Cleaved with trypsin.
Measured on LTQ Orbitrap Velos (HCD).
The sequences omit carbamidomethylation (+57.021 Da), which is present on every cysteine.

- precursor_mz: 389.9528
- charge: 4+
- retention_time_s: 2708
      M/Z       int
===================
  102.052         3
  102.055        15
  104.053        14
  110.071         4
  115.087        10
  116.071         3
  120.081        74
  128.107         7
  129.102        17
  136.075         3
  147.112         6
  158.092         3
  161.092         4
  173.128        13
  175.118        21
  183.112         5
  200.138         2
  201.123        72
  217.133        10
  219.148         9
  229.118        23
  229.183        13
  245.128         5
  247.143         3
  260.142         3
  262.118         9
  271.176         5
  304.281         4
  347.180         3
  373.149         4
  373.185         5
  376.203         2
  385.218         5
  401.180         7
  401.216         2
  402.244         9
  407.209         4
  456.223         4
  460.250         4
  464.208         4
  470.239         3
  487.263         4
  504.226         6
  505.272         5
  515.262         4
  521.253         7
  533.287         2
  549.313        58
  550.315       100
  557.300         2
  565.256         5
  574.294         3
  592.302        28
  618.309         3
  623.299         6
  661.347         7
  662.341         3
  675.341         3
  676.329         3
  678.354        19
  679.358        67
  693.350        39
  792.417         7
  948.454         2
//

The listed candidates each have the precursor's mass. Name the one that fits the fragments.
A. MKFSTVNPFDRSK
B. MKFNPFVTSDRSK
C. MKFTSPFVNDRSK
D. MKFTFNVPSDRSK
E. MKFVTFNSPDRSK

B
The counts of b and y ions that match are 5 for A, 10 for B, 5 for C, 6 for D and 5 for E.

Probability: 99%
Peak assignments:
147.112 y1
505.272 y4
592.302 y5
693.350 y6
347.180 y6(2+)
792.417 y7
260.142 b2
407.209 b3
521.253 b4
618.309 b5
129.102 y1-H2O
487.263 y4-H2O
574.294 y5-H2O
675.341 y6-H2O
676.329 y6-NH3
504.226 b4-NH3
948.454 b8-NH3
104.053 imm. M
120.081 imm. F